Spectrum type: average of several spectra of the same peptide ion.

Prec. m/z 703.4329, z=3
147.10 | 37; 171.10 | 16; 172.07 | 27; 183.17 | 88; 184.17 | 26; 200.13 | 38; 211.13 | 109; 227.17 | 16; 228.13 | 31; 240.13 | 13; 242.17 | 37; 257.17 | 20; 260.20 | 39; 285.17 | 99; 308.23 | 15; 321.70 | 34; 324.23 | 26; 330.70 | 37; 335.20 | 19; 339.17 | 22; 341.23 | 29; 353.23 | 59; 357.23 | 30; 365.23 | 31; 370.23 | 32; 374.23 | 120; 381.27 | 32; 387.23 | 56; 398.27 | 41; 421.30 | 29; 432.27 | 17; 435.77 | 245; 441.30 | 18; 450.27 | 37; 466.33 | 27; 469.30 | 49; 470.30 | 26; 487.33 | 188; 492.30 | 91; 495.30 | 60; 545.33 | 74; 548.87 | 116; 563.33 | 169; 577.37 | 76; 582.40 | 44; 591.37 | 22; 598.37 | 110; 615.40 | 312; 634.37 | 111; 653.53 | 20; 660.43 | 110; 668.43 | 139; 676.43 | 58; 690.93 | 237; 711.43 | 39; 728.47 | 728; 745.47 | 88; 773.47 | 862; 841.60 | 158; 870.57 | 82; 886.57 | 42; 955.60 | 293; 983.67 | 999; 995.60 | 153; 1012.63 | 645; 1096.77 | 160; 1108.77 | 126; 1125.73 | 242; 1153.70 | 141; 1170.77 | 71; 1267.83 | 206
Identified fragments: 147.10 -> y(1); 260.20 -> y(2); 374.23 -> y(3); 487.33 -> y(4); 615.40 -> y(5); 728.47 -> y(6); 841.60 -> y(7); 421.30 -> y(7)++; 955.60 -> y(8); 1012.63 -> y(9); 1125.73 -> y(10); 668.43 -> y(12)++; 211.13 -> b(2); 308.23 -> b(3); 365.23 -> b(4); 660.43 -> b(7); 870.57 -> b(9); 435.77 -> b(9)++; 983.67 -> b(10); 492.30 -> b(10)++; 1096.77 -> b(11); 548.87 -> b(11)++; 1153.70 -> b(12); 577.37 -> b(12)++; 1267.83 -> b(13); 634.37 -> b(13)++; 690.93 -> b(14)++; 242.17 -> y(2)-H2O; 357.23 -> y(3)-NH3; 469.30 -> y(4)-H2O; 598.37 -> y(5)-NH3; 711.43 -> y(6)-NH3; 995.60 -> y(9)-NH3; 545.33 -> b(6)-H2O; 183.17 -> a(2); 745.47 -> a(8); 563.33 -> b(6) or y(10)++; 773.47 -> b(8) or y(14)++
Best candidate: LPPGPTPLPIIGNLLQLNLK
Confidence: strong
Competing matches: PLPGPTPLPIIGNLLQLNLK - very weak
Monoisotopic mass: 2107.2769 Da
Protein match: Cytochrome P450 2C23 (Cyp2c23, P24470)
Residues: 33-52

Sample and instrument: Species sampled: Rattus norvegicus. The fragments were produced by CID. Expect fragment mass errors of up to 0.5 m/z.